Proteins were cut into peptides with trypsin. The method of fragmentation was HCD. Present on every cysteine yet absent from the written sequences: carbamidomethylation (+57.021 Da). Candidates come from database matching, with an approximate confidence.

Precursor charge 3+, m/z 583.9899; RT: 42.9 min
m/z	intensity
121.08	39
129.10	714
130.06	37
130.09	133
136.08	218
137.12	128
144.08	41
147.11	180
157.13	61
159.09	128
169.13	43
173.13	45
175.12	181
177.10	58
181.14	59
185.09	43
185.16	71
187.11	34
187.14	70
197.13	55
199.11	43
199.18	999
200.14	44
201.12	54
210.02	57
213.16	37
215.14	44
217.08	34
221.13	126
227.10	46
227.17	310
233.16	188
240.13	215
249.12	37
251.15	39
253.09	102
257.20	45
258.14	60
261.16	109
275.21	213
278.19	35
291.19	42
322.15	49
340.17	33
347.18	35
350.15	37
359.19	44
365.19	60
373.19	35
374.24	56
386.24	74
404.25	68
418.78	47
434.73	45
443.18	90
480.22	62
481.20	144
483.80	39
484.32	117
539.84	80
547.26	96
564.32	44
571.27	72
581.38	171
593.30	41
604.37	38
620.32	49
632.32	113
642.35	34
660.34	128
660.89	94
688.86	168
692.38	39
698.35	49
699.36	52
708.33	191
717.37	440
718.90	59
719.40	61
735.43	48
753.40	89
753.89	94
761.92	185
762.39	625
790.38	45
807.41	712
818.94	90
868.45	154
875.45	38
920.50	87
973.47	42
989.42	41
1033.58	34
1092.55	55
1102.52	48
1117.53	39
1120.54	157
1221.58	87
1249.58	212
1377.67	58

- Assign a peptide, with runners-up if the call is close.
  LIFLFRQDPSEEKK
Posterior probability: 0.99

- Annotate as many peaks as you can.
  129.10 -> y1-H2O | 130.09 -> y1-NH3 | 147.11 -> y1 | 199.18 -> a2 | 227.17 -> b2 | 257.20 -> y2-H2O | 258.14 -> y4-H2O²⁺ | 275.21 -> y2 | 359.19 -> y6²⁺ | 374.24 -> b3 | 386.24 -> y3-H2O | 404.25 -> y3 | 443.18 -> internal PSEE | 547.26 -> internal FRQD | 564.32 -> internal FLFR | 571.27 -> internal PSEEK | 620.32 -> y5 | 632.32 -> y10²⁺ | 688.86 -> y11²⁺ | 699.36 -> y6-H2O | 717.37 -> y6 | 762.39 -> y12²⁺ | 818.94 -> y13²⁺ | 1033.58 -> b8
Probably mixed in: NLHDLDVSDNQLERVPPVIR (4+, m/z 583.06): 175.12 -> y1 | 365.19 -> b3 | 480.22 -> b4 | 484.32 -> y4 | 581.38 -> y5 | 593.30 -> b5 | 708.33 -> b6